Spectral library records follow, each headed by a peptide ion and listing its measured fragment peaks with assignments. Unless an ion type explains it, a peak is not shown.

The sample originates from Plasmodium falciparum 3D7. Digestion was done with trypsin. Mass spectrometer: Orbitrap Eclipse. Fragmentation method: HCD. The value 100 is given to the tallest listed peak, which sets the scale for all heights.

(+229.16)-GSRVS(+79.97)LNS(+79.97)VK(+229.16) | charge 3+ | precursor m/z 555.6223
- 230.170 -- 100 [intact tag]
- 265.666 -- 60 [b3 2+]
- 315.200 -- 8 [b4 2+]
- 349.711 -- 70 [b5-H3PO4 2+]
- 374.223 -- 9 [b2]
- 376.276 -- 89 [y1]
- 406.253 -- 13 [b6-H3PO4 2+]
- 431.216 -- 37 [y8 3+]
- 463.274 -- 29 [b7-H3PO4 2+]
- 475.344 -- 42 [y2]
- 513.298 -- 34 [b3-NH3]
- 522.964 -- 26 [p-H3PO4 3+]
- 544.365 -- 42 [y3-H3PO4]
- 612.366 -- 16 [b4-NH3]
- 771.491 -- 11 [y5-H3PO4]
Chance of being right: 0.99

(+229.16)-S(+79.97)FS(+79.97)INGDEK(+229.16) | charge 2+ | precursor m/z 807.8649
- 120.081 -- 3 [Imm-F]
- 230.170 -- 100 [intact tag]
- 376.276 -- 25 [y1]
- 397.168 -- 8 [b1]
- 446.260 -- 11 [b2-H3PO4]
- 487.308 -- 6 [y2-H2O]
- 505.318 -- 35 [y2]
- 613.258 -- 9 [b3-H3PO4]
- 620.345 -- 4 [y3]
- 677.366 -- 13 [y4]
- 758.876 -- 6 [p-H3PO4 2+]
- 774.382 -- 4 [y5-NH3]
- 791.409 -- 20 [y5]
- 904.492 -- 7 [y6]
- 973.513 -- 11 [y7-H3PO4]
- 1120.581 -- 6 [y8-H3PO4]
Chance of being right: 0.99